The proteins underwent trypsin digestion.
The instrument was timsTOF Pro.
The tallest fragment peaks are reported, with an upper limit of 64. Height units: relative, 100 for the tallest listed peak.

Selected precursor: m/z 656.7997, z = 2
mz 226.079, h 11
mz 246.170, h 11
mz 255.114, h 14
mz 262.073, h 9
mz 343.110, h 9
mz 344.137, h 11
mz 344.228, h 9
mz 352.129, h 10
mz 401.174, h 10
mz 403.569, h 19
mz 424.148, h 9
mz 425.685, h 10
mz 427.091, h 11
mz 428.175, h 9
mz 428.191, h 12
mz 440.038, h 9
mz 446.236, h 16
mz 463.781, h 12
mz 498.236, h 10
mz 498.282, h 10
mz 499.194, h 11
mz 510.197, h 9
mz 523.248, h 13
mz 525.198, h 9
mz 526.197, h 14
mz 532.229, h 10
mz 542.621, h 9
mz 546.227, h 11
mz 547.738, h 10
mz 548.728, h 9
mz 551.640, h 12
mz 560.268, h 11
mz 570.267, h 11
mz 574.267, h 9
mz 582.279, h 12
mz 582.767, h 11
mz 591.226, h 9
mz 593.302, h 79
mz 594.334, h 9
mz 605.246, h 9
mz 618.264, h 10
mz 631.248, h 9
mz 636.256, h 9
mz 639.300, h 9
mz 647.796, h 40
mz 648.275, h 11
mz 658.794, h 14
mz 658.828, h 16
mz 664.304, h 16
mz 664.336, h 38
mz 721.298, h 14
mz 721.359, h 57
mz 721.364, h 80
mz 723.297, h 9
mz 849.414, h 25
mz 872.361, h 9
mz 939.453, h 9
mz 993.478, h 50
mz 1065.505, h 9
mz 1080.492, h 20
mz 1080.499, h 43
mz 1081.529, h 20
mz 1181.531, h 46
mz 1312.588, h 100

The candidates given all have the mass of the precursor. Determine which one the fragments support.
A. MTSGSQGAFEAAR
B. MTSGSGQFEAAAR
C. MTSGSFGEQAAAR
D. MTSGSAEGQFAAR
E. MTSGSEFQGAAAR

The answer is A, MTSGSQGAFEAAR. Number of matched b and y ions: 7 for A, 4 for B, 3 for C, 3 for D and 3 for E.

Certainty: high
Fragment matches: y(4) 446.236, y(5) 593.302, y(6) 664.336, y(7) 721.364, y(8) 849.414, y(10) 993.478, y(11) 1080.499, y(12)-H2O++ 582.279, y(12)-NH3++ 582.767, b(7)-H2O 631.248, prec-H2O++ 647.796, prec-NH3++ 648.275, prec 1312.588